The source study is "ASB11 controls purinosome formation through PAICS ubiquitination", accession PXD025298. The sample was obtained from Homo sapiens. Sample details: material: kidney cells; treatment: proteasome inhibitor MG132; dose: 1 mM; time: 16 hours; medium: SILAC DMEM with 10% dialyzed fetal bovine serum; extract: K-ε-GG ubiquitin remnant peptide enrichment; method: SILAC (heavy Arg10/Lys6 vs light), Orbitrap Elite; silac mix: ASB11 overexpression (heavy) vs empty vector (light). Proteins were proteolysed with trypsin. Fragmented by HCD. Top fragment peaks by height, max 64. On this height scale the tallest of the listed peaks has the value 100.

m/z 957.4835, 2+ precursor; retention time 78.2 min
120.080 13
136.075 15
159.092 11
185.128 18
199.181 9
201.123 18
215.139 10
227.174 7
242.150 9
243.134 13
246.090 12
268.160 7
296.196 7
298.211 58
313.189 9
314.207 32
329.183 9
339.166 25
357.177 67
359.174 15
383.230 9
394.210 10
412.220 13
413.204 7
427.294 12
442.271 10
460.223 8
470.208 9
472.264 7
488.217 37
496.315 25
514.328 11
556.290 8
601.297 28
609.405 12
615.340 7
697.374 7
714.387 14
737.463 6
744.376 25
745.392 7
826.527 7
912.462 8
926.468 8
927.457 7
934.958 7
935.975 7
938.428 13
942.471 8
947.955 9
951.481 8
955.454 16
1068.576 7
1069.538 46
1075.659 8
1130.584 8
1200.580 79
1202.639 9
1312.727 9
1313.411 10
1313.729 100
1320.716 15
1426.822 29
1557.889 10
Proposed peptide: ELNMIIMLPDETTDLR(+10)
Estimated probability: 0.99
PTMs: a heavy SILAC label on R16 | Bonds covered: 10 of 15 | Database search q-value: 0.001 | Protein match: Serpin B6 (SERPINB6, P35237) | Position in protein: 227-242 | Measured neutral mass: 1912.952 Da | Residues whose order the peaks leave open: E1-L2, L8-D10, T12-D14
Identified fragments: 185.128 y1, 298.211 y2, 615.340 y5, 744.376 y6, 1069.538 y9, 1200.580 y10, 243.134 b2, 357.177 b3, 488.217 b4, 601.297 b5, 714.387 b6, 339.166 b3-H2O, 470.208 b4-H2O, 215.139 a2, 329.183 a3, 460.223 a4, 199.181 int II-CO, 227.174 int II, 246.090 int NM, 359.174 int LNM, 472.264 int LNMI, 745.392 y6 isotope